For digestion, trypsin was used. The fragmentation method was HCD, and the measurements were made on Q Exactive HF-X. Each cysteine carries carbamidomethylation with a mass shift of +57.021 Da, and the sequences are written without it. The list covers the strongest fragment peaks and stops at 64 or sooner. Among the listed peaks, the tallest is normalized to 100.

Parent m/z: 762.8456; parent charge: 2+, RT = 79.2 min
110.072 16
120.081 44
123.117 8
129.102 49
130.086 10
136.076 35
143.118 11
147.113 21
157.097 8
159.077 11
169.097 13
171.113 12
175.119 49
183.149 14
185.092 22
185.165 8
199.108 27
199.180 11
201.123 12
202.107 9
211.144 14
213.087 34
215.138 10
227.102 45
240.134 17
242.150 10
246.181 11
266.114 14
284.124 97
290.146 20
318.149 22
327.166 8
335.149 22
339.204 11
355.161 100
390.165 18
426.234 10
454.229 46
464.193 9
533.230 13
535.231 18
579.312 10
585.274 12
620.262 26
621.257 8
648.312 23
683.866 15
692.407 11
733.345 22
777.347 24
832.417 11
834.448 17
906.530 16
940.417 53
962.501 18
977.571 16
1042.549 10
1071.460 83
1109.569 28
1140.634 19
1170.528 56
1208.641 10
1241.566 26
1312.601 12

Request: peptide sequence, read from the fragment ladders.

The precursor has m/z 762.8456 and charge 2+, which gives a neutral mass of 1523.677 Da.

y series (read from the C-terminus; start 19.018, water plus a proton):
y1 175.119: +156.101 = R
y2 335.149: +160.030 = C(+57.02)
y3 464.193: +129.044 = E
y4 535.231: +71.038 = A
y5 648.312: +113.081 = L/I
y7 940.417: +292.105 = possibly E + Y
y8 1071.460: +131.043 = M
y9 1170.528: +99.068 = V
y10 1241.566: +71.038 = A
y11 1312.601: +71.035 = A
From the last y ion to the intact peptide (MH+): 212.08 = possibly D + P

b series, read from the N-terminus, starting from a proton (1.007):
b2 213.087: +212.080 = possibly D + P
b3 284.124: +71.037 = A
b4 355.161: +71.037 = A
b5 454.229: +99.068 = V
b6 585.274: +131.045 = M

Putting the steps together: <212.080>AAVM<292.105>LAECR. This is not a full sequence. Read L as L or I.

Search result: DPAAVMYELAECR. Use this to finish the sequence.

- DP: calculated 212.080, observed 212.080
- YE: calculated 292.106, observed 292.105
The whole peptide comes to 1523.675 Da, against 1523.677 measured.

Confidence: firm, 99%
Assigned peaks:
ion	m/z
imm(Y)	136.076
internal PA	169.097
y1	175.119
a2	185.092
b2	213.087
internal PAA	240.134
internal AAV	242.150
b3-H2O	266.114
b3	284.124
a4	327.166
y2	335.149
internal PAAV	339.204
b4	355.161
a5	426.234
b5	454.229
y3	464.193
y4	535.231
b6	585.274
y5	648.312
y7	940.417
y8	1071.460
y9	1170.528
y10	1241.566
y11	1312.601
Apparently also in the isolation window: IGM(+15.99)VFQGFNLLDR (2+), giving b2 171.113, y2 290.146, b3 318.149, y7 834.448, y8 962.501, y9 1109.569, y10 1208.641